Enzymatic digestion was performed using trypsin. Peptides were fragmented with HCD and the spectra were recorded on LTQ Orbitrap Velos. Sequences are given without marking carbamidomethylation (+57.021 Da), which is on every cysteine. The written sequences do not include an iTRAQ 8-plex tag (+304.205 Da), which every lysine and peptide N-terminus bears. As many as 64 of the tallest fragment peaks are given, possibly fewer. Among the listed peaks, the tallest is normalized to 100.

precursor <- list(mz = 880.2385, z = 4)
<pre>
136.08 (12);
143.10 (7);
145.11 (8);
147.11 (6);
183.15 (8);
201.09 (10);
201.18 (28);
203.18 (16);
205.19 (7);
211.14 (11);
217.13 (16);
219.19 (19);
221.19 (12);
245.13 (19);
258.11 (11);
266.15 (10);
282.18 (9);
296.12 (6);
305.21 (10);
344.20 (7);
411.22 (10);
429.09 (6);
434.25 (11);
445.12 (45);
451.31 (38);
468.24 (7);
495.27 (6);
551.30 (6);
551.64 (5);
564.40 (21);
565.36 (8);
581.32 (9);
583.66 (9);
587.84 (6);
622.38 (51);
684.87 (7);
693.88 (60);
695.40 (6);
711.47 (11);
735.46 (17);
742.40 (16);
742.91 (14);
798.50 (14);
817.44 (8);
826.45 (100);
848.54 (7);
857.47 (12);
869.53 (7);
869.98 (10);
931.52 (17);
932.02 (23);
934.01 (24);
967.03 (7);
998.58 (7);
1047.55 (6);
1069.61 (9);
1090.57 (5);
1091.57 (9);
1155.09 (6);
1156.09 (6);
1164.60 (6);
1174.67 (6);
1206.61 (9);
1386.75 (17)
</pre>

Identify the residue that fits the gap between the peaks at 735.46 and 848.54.
Gap of 113.08 observed, consistent with residue mass 113.08 for leucine or isoleucine (L/I).

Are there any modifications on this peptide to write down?
No reportable modification.

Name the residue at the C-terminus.
K, that is, lysine.

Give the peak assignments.
451.31	y1 +K
565.36	y2 +N
622.38	y3 +G
735.46	y4 +L
848.54	y5 +I
434.25	b1 +E
581.32	b2 +F
857.47	b4 +IY
1091.57	b6 +YA
1206.61	b7 +D
934.01	b10++ +VKE
1090.57	b13++ +PES
1155.09	b14-H2O++
344.20	int(PFV)
136.08	imm(Y)
305.21	whole tag

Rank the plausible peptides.
EFIYYADVKEPESFPFVILGNK
Confidence: 99%

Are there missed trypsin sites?
Missed cleavages: 1; C-terminal to K9.

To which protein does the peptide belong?
Ras-related protein Rab-9A (Rab9a, Q99P75, Rattus norvegicus), residues 104 to 125.

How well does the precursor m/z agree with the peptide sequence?
Calculated m/z 880.2401 implies an error of -1.8 ppm.

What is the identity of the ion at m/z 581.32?
The ion b2 accounts for m/z 581.32: the first 2 residues (EF), charge 1+.